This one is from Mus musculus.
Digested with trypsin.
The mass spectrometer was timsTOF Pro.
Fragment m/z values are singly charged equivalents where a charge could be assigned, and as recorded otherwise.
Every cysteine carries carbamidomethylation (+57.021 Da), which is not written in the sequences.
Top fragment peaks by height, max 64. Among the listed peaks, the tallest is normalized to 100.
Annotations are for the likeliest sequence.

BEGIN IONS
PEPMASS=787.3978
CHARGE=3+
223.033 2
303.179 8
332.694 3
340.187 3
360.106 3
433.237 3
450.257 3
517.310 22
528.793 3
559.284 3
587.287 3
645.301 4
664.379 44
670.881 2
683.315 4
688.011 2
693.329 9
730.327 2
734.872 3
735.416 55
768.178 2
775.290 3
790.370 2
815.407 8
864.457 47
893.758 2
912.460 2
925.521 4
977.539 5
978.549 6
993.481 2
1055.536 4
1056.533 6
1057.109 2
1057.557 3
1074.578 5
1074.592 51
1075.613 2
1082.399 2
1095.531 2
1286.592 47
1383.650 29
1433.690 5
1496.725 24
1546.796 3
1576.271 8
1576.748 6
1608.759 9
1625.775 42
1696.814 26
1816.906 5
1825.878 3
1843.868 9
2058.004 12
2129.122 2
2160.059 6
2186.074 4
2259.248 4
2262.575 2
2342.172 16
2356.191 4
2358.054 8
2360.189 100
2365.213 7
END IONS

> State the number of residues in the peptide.
It has 19 residues.

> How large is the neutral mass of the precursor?
2359.172 Da, where the mass equals 3 times (m/z − 1.00728).

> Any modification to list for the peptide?
Yes, this peptide has hydroxyisobutyrylation on K17.

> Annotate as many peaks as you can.
- 303.179: y2
- 332.694: y4^2+
- 340.187: internal PLE
- 360.106: internal EDD
- 517.310: y3
- 528.793: y8-H2O^2+
- 664.379: y4
- 683.315: b12-H2O^2+
- 735.416: y5
- 864.457: y6
- 977.539: y7
- 1056.533: b9
- 1057.557: y8-NH3
- 1074.592: y8
- 1286.592: b11
- 1383.650: b12
- 1433.690: y11
- 1496.725: b13
- 1546.796: y12
- 1625.775: b14
- 1696.814: b15
- 1825.878: b16-H2O
- 1843.868: b16
- 2058.004: b17
- 2160.059: y17
- 2186.074: b18
- 2360.189: p

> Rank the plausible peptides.
TVLEHYALEDDPLEAFK[hydroxyisobutyryl]QR (confidence 90%)